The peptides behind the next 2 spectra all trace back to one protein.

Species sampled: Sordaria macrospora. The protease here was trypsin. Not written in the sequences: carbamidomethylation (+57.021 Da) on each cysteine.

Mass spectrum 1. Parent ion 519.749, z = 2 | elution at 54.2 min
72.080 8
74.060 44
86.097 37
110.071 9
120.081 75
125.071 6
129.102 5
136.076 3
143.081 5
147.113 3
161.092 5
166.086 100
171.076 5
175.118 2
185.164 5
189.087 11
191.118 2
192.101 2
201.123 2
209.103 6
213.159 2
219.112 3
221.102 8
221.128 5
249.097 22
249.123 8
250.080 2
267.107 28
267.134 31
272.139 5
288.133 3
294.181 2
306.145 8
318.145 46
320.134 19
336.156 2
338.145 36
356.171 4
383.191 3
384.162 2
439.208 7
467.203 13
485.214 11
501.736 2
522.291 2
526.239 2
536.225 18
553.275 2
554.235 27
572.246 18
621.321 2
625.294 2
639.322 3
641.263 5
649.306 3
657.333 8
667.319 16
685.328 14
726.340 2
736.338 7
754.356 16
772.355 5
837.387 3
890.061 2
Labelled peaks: 166.086 -> y_1 +F, 267.134 -> y_2 +T, 267.107 -> b_2 +EH, 338.145 -> b_3 +A, 485.214 -> b_4 +F, 572.246 -> b_5 +S, 685.328 -> b_6 +L, 772.355 -> b_7 +S, 249.123 -> y_2-H2O, 336.156 -> y_3-H2O, 249.097 -> b_2-H2O, 320.134 -> b_3-H2O, 467.203 -> b_4-H2O, 554.235 -> b_5-H2O, 667.319 -> b_6-H2O, 754.356 -> b_7-H2O, 657.333 -> a_6, 161.092 -> int ST-CO, 171.076 -> int ST-H2O, 189.087 -> int ST, 191.118 -> int AF-CO, 201.123 -> int SL, 209.103 -> int HA, 219.112 -> int AF, 288.133 -> int AFS-H2O, 306.145 -> int AFS, 356.171 -> int HAF, 74.060 -> imm T, 86.097 -> imm L/I, 110.071 -> imm H, 120.081 -> imm F
Best hit: EHAFSLSTF
Estimated confidence: 99%
Close rivals: -

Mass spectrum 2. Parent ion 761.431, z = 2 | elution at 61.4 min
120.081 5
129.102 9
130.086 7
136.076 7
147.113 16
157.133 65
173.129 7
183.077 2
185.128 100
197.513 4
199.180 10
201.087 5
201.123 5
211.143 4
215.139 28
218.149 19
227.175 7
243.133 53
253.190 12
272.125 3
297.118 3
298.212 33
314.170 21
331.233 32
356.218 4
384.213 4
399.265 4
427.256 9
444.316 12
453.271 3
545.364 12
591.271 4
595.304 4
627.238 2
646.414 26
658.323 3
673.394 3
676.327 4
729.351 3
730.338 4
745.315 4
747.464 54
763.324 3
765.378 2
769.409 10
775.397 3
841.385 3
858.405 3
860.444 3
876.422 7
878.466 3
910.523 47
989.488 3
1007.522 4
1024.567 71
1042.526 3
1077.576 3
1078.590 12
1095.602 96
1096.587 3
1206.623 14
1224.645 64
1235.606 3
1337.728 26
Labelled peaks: 147.113 -> y_1 +K, 218.149 -> y_2 +A, 331.233 -> y_3 +L, 444.316 -> y_4 +I, 545.364 -> y_5 +T, 646.414 -> y_6 +T, 747.464 -> y_7 +T, 910.523 -> y_8 +Y, 1024.567 -> y_9 +N, 1095.602 -> y_10 +A, 1224.645 -> y_11 +E, 1337.728 -> y_12 +L, 185.128 -> b_2 +AL, 298.212 -> b_3 +L, 427.256 -> b_4 +E, 775.397 -> b_7 +ANY, 129.102 -> y_1-H2O, 130.086 -> y_1-NH3, 201.123 -> y_2-NH3, 1206.623 -> y_11-H2O, 595.304 -> b_6-NH3, 157.133 -> a_2, 183.077 -> int EA-H2O, 199.180 -> int LL-CO, 201.087 -> int EA, 215.139 -> int TI, 227.175 -> int LL, 243.133 -> int LE, 314.170 -> int LEA, 356.218 -> int LLE, 136.076 -> imm Y
Best hit: ALLEANYTTTILAK
Estimated confidence: 99%
Close rivals: -

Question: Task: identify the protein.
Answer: FAD dependent oxidoreductase domain-containing protein (SMACR_02862, A0A8S8ZS38).

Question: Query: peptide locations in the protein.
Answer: ALLEANYTTTILAK (24-37), EHAFSLSTF (91-99).

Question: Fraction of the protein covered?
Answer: Out of 388 residues, 23; that is 6%.